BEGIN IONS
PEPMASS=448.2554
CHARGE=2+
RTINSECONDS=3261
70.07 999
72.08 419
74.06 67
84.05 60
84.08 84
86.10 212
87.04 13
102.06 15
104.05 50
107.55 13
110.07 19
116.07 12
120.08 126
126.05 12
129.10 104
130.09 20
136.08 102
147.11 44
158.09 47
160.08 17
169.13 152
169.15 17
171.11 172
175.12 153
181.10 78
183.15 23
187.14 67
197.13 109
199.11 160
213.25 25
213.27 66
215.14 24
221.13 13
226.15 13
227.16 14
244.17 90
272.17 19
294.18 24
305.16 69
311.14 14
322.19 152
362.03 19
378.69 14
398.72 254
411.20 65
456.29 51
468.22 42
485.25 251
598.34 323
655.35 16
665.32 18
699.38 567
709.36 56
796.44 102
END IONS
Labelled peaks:
175.12	y1 +R
322.19	y2 +F
485.25	y3 +Y
598.34	y4 +I
699.38	y5 +T
796.44	y6 +P
398.72	y6²⁺
197.13	b2 +VP
158.09	y1-NH3
305.16	y2-NH3
468.22	y3-NH3
169.13	a2
171.11	int PT-CO
181.10	int PT-H2O
187.14	int TI-CO
199.11	int PT
215.14	int TI
311.14	int YF
70.07	imm. P
72.08	imm. V
74.06	imm. T
86.10	imm. L/I
120.08	imm. F
136.08	imm. Y
Candidate: VPTIYFR
Confidence: 75%
Next best: VPTLYFR (25%)
I/L variants: identical fragment masses.
Measured neutral mass: 894.496 Da

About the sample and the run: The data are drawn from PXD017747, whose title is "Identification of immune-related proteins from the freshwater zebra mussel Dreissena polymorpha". The origin of the sample is Dreissena polymorpha. Digest: trypsin. The instrument in this experiment was Q Exactive HF.